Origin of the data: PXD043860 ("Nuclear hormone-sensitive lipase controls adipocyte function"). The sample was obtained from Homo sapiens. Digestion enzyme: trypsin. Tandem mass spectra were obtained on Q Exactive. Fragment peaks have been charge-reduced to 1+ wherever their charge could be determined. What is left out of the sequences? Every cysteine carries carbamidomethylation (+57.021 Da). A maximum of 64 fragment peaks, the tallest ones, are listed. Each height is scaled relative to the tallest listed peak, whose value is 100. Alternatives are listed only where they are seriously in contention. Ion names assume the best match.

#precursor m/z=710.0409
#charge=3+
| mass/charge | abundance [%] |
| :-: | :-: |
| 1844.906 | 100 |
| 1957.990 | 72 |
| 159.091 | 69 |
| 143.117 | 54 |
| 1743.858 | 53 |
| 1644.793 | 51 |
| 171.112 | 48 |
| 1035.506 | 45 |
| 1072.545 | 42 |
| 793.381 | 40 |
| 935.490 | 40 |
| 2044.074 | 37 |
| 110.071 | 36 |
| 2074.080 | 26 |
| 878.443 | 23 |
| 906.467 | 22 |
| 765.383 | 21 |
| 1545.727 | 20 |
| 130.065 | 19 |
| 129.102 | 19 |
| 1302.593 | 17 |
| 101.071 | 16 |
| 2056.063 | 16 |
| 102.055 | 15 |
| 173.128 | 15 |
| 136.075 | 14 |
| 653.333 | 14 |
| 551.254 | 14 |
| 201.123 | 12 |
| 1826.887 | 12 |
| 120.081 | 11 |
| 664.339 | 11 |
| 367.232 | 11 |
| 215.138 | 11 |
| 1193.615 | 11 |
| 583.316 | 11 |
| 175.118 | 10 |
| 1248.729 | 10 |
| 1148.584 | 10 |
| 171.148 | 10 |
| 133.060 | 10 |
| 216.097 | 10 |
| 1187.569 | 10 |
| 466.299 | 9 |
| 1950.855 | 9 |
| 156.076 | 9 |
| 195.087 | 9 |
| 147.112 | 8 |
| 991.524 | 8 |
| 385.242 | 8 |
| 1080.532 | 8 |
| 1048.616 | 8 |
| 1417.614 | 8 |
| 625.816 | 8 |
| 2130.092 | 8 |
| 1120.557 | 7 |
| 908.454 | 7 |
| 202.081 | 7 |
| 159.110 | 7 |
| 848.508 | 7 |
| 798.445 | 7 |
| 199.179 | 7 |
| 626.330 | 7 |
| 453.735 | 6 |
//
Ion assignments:
175.118: y1
765.383: y6
935.490: y8
1072.545: y9
1187.569: y10
1302.593: y11
1417.614: y12
1545.727: y13
1644.793: y14
1743.858: y15
1844.906: y16
1957.990: y17
653.333: y17^3
171.112: b2
385.242: b4
1193.615: b11
625.816: b12^2
1826.887: y16-H2O
367.232: b4-H2O
466.299: b5-H2O
143.117: a2
173.128: int TV-CO
195.087: int HG
201.123: int TV
215.138: int LT
101.071: imm. Q
110.071: imm. H
120.081: imm. F
Likeliest peptide: AVLTVVKDDDHGILDQFSR
Estimated probability: 99%
Not ruled out: none
Mods: none; Intensity explained: 57%; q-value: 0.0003; Protein's organism: Homo sapiens; Measured neutral mass: 2127.101 Da